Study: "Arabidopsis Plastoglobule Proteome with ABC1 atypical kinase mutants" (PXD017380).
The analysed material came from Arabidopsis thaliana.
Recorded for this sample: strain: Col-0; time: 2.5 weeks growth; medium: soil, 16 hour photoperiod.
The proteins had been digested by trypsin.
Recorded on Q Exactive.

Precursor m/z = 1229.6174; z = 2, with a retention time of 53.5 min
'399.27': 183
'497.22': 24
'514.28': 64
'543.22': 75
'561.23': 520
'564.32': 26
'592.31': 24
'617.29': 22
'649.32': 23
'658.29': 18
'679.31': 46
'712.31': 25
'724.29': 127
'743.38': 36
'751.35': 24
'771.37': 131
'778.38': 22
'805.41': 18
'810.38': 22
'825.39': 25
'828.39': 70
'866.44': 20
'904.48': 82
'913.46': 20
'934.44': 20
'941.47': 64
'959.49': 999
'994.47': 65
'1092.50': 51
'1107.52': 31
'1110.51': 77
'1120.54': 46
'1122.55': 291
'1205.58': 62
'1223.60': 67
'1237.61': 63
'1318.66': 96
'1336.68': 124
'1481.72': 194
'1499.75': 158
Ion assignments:
m/z 399.27: y4
m/z 805.41: y8
m/z 959.49: y10
m/z 1122.55: y11
m/z 866.44: b10
m/z 1110.51: b12
m/z 1223.60: b13
m/z 1336.68: b14
m/z 1499.75: b15
m/z 941.47: y10-H2O
m/z 592.31: b7-NH3
m/z 778.38: b9-NH3
m/z 1092.50: b12-H2O
m/z 1205.58: b13-H2O
m/z 1318.66: b14-H2O
m/z 1481.72: b15-H2O
m/z 561.23: internal PGGSFD
Suggested sequence: VAGNGPLGEAEDLLYPGGSFDPLGL [90%]
Precursor mass error: +5.6 ppm | Bond coverage: 7 of 24 | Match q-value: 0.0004